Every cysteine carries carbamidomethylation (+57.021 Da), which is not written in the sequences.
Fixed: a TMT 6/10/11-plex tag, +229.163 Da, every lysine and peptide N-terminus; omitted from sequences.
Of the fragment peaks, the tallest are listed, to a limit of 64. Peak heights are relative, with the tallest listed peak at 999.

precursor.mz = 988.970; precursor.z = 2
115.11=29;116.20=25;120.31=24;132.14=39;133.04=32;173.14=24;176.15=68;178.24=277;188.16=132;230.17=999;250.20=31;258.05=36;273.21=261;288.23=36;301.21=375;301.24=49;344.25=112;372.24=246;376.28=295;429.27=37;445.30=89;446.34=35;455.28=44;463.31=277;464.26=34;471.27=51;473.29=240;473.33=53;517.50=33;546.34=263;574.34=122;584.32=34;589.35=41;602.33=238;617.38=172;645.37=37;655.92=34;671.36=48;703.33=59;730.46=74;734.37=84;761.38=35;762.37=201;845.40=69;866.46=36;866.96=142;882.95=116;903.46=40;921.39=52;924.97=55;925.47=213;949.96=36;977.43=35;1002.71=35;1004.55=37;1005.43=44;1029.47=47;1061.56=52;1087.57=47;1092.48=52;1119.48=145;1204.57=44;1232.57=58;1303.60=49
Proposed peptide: AATECM[+15.9949]CNLAM[+15.9949]SK [99%]
Molecular formula: C73[13C]8H139N19[15N]2O27S4; Monoisotopic mass: 1975.9241 Da; Matched intensity: 66%; Backbone bonds with an ion: 7 of 12; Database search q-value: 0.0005; Protein: Protein unc-45 homolog A (UNC45A, Q9H3U1); Protein positions: 794-806; Protein's organism: Homo sapiens; Observed mass: 1975.925 Da
Peaks accounted for: 230.17 cleaved tag; 273.21 a1; 301.21 b1; 344.25 a2; 372.24 b2; 376.28 y1; 445.30 a3; 455.28 b3-H2O; 463.31 y2; 473.29 b3; 546.34 y3-CH4SO; 574.34 a4; 584.32 b4-H2O; 602.33 b4; 617.38 y4-CH4SO; 730.46 y5-CH4SO; 734.37 a5; 762.37 b5; 845.40 b6-CH4SO; 1005.43 b7-CH4SO; 1119.48 b8-CH4SO; 1232.57 b9-CH4SO; 1303.60 b10-CH4SO

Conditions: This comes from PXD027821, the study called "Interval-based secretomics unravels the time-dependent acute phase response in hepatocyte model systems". Species of origin: Homo sapiens. Secretomes dried, processed by SP3, digested with trypsin/LysC, TMT-labelled, pooled, high-pH reversed-phase fractionated into 8 fractions; nanoLC C18 50 cm, DDA on Q Exactive Plus or Orbitrap Fusion Lumos. Peptides were generated by digestion with trypsin.